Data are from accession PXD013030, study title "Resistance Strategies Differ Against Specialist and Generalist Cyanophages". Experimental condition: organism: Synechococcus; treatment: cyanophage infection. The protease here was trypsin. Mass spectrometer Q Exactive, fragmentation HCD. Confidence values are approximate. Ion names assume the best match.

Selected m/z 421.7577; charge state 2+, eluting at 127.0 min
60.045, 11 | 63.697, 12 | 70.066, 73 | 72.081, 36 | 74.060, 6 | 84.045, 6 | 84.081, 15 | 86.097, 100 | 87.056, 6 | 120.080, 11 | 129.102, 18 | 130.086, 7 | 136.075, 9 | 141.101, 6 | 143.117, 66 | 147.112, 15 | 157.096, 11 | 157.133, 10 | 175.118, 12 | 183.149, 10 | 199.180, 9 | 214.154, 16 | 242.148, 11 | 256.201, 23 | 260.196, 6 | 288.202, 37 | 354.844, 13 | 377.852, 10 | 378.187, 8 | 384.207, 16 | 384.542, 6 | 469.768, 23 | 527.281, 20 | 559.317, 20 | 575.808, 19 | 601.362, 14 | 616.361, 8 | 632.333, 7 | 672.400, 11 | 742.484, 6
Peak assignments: 72.081 = immonium V, 86.097 = immonium L/I, 129.102 = int(VG-28), 143.117 = a2, 157.096 = int(VG), 175.118 = y1, 256.201 = a3, 288.202 = y2, 559.317 = y5, 672.400 = y6
Interpretation: VAIVGDIR [moderate]